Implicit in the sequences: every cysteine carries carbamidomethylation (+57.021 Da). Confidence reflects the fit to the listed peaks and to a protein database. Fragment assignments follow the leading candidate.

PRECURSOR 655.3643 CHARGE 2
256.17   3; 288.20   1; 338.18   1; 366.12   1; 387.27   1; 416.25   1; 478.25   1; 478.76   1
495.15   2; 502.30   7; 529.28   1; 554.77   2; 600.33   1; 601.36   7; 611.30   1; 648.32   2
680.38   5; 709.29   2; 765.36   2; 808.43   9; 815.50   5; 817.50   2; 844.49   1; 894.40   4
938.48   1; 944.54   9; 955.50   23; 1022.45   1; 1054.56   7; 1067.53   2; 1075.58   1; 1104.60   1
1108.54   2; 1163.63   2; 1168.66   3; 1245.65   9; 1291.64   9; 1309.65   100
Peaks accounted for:
mz,ion
338.18,y2 +YR
680.38,y4 +K(hib)Q
808.43,y5 +Q
955.50,y6 +F
478.25,y6^2+
1054.56,y7 +V
256.17,b3 +AAI
502.30,b5 +VF
844.49,b7 +QK(hib)
938.48,y6-NH3
Hits:
- AAIVFQK(hib)QYR: 0.90
Mods: hydroxyisobutyrylation on K7; Elemental formula: C61H96N16O16; Bond coverage: 6 of 9; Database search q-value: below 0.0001; Organism: Mus musculus; Order not fixed by the main ion series: A1-I3, Y9-R10

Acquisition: Organism(s): Mus musculus. The sample: material: kidney. Digestion was done with trypsin. Instrument of acquisition: timsTOF Pro. Peaks come from MaxQuant's processed lists, in which most multiply charged fragments are given as 1+.